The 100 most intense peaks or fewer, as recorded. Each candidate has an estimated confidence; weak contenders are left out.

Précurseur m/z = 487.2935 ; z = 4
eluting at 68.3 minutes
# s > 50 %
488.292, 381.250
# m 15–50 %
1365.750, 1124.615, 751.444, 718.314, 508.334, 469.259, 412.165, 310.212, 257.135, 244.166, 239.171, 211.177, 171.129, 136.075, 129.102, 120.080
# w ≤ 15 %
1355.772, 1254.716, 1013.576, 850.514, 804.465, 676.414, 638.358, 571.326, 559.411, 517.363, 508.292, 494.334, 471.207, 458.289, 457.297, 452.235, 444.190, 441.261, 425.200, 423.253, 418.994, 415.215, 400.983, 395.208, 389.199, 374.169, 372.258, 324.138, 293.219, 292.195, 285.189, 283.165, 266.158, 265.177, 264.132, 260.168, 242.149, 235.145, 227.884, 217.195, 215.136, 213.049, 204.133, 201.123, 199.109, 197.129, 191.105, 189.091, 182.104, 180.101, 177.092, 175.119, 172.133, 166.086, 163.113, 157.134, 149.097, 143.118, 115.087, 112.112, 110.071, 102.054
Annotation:
102.054: immonium E
110.071: immonium H
112.112: a1
129.102: y1-H2O
136.075: immonium Y
211.177: a2
242.149: internal-VAA
244.166: y2
310.212: b3
372.258: y3
381.250: b4
494.334: b5
571.326: y9++
638.358: y5
751.444: y6
850.514: y7
1013.576: y8
1124.615: y9-NH3
1254.716: y10
1355.772: y11
Peptide: (+26.02)-IVAALPTIQYVLEHKPK
Conf.: good
Modified residues: an acetaldehyde adduct on the N-terminus; Explained intensity: 38%; Measured neutral mass: 1945.145 Da; Order not fixed by the main ion series: I1-A3, E13-H14, P16-K17

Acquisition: The proteins underwent trypsin digestion.